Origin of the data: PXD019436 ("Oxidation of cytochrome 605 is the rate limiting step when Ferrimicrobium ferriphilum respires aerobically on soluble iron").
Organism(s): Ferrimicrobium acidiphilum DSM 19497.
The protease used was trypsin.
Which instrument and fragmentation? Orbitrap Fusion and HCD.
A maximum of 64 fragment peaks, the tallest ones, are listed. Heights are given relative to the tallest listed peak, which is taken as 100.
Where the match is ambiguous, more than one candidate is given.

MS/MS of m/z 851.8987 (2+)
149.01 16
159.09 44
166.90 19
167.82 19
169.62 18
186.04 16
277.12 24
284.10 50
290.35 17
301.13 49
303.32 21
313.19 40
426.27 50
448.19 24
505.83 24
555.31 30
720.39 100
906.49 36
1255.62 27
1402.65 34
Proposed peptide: WNFYDAWPSKIEF - 0.90
Mods: none
Formula: C85H107N17O21
Calculated mass: 1701.7827 Da
Mass error: +0.1 ppm
Share of listed intensity explained: 77%
Cleavages seen: 4 of 12
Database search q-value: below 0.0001
Source protein: T4-like virus tail tube protein gp19 (FEAC_09130, A0A0D8FVS7)
Protein's organism: Ferrimicrobium acidiphilum
Termini: one end was not made by the enzyme
Order not shown by the fragments: W1-N2, Y4-A6, P8-F13
Annotation:
mz,ion
720.39,y6
906.49,y7 +W
1255.62,y10 +YDA
1402.65,y11 +F
301.13,b2 +WN
448.19,b3 +F
277.12,y2-H2O
284.10,b2-NH3
313.19,int. PSK
426.27,int. PSKI
555.31,int. PSKIE
159.09,Imm-W